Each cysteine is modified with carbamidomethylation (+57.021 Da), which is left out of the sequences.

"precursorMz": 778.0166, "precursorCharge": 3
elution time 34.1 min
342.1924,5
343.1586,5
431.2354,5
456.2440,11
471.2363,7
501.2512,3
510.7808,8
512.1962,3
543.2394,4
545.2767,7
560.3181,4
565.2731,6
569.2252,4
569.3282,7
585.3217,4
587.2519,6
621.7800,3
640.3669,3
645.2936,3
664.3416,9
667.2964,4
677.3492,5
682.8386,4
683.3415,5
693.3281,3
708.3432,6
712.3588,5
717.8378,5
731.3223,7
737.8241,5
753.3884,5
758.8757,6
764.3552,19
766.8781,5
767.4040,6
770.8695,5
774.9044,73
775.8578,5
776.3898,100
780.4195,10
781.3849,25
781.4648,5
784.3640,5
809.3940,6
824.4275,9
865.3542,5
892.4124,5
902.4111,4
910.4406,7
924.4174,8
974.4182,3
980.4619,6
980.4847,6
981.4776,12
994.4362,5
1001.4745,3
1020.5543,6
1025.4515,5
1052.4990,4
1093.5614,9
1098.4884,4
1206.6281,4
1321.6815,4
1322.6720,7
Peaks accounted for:
y3	431.24
y4	545.28
b6	585.32
y5	708.34
y6	809.39
y15-H2O^2	865.35
y7	924.42
y17^2	974.42
y8	1025.45
Peptide candidates:
1. ALAESLASENSSM(ox)TDTYNQQR	very likely, 90%
Elemental formula: C93H150N28O40S | Calculated monoisotopic mass: 2331.0285 Da | Intensity explained: 9% | Precursor neutral mass: 2331.028 Da

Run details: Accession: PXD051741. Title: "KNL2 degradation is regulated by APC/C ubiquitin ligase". Species of origin: Arabidopsis thaliana. Experimental condition: extract: IgG bead affinity purification, in-gel tryptic digest. Protein cleavage by trypsin. The instrument was maXis.